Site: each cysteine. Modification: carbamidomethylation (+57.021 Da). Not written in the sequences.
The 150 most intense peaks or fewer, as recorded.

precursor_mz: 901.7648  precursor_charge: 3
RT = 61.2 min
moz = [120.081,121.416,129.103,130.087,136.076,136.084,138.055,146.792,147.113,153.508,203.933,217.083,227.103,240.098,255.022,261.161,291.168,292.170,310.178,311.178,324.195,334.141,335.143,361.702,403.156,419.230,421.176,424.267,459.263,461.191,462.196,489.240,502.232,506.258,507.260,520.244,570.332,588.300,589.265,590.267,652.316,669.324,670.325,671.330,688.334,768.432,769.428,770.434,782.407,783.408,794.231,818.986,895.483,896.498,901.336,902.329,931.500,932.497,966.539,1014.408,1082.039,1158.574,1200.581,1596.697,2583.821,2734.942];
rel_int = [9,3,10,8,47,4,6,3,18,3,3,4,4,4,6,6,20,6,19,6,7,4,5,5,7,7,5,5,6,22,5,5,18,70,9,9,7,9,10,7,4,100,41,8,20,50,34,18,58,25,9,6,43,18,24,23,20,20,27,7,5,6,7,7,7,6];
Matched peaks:
147.113 y1
291.168 y3
419.230 y4
506.258 y5
669.324 y6
782.407 y7
895.483 y8
966.539 y9
129.103 y1-H2O
130.087 y1-NH3
489.240 y5-NH3
334.141 b3-H2O
421.176 b4-H2O
520.244 b5-H2O
217.083 internal TD
136.076 imm. Y
292.170 y3 13C
507.260 y5 13C
670.325 y6 13C
671.330 y6 13C2
783.408 y7 13C
Best hit: STYSVSVVETDYDQYALLYSQGSK (confidence 90%)
Mods: none
Theoretical neutral mass: 2702.2599 Da
Precursor error: +4.7 ppm
Matched intensity: 52%
Species: Homo sapiens
Precursor neutral mass: 2702.273 Da
Order taken from the database: S1-Y15, G22-S23

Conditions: The sample under study is from Homo sapiens. The fragments were produced by HCD.